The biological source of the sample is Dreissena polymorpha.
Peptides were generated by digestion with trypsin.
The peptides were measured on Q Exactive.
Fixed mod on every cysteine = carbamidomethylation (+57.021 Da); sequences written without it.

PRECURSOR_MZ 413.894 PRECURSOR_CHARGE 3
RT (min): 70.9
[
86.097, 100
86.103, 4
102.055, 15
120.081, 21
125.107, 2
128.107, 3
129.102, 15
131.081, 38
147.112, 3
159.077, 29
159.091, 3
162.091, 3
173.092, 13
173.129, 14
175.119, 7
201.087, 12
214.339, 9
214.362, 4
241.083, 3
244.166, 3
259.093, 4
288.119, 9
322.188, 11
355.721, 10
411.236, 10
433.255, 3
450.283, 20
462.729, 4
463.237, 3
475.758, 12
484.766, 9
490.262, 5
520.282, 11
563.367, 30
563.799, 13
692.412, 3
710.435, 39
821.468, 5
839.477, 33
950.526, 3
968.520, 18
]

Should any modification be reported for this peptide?
No modification to report.

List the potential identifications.
LSAEEFLKRF
Match confidence: very high, 99%
Close rivals: none found

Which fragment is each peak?
| m/z | ion |
|---|---|
| 86.097 | imm L/I |
| 102.055 | imm E |
| 120.081 | imm F |
| 131.081 | internal SA-CO |
| 159.077 | internal SA |
| 173.092 | internal AE-CO |
| 173.129 | a2 |
| 201.087 | internal AE |
| 241.083 | internal EE-H2O |
| 244.166 | a3 |
| 259.093 | internal EE |
| 288.119 | internal SAE |
| 322.188 | y2 |
| 355.721 | y5^2 |
| 411.236 | y6-H2O^2 |
| 433.255 | y3-NH3 |
| 450.283 | y3 |
| 475.758 | y7-H2O^2 |
| 484.766 | y7^2 |
| 520.282 | y8^2 |
| 563.367 | y4 |
| 563.799 | y9^2 |
| 710.435 | y5 |
| 821.468 | y6-H2O |
| 839.477 | y6 |
| 968.520 | y7 |

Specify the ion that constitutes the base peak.
The signal at m/z 86.097 corresponds to imm L/I, namely the immonium ion of leucine or isoleucine.

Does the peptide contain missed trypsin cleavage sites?
After K8 and R9; 2 in total.

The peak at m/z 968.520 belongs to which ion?
At m/z 968.520 the ion is y7, which denotes the last 7 residues (EEFLKRF), charge 1+.